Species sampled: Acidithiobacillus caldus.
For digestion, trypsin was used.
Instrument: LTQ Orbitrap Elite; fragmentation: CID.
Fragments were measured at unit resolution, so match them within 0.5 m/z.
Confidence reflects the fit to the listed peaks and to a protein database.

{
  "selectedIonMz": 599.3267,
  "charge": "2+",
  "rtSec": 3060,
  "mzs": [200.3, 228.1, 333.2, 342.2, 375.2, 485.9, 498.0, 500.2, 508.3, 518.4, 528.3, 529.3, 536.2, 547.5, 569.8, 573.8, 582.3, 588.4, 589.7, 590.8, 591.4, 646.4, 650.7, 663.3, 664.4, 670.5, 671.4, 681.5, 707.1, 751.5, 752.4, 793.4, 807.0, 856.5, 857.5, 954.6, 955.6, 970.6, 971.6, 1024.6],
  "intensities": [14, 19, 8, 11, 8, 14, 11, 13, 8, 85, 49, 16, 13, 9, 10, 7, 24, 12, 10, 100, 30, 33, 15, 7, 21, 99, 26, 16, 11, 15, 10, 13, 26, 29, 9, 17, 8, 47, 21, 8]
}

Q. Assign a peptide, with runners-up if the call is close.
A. {"NINWPVVEAR": 0.99}

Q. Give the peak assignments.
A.
| m/z | ion |
|---|---|
| 200.3 | a2 |
| 228.1 | b2 |
| 342.2 | b3 |
| 375.2 | y3 |
| 485.9 | y8^2 |
| 500.2 | a4 |
| 528.3 | b4 |
| 529.3 | b4 isotope |
| 670.5 | y6 |
| 671.4 | y6 isotope |
| 856.5 | y7 |
| 857.5 | y7 isotope |
| 970.6 | y8 |
| 971.6 | y8 isotope |

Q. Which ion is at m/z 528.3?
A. The signal at m/z 528.3 corresponds to b4, namely the first 4 residues (NINW), charge 1+.

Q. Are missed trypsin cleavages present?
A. No.

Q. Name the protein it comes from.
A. superoxide dismutase (BAE27_00465, A0A1E7YR88), residues 183 to 192.

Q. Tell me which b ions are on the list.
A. b2, b3 and b4.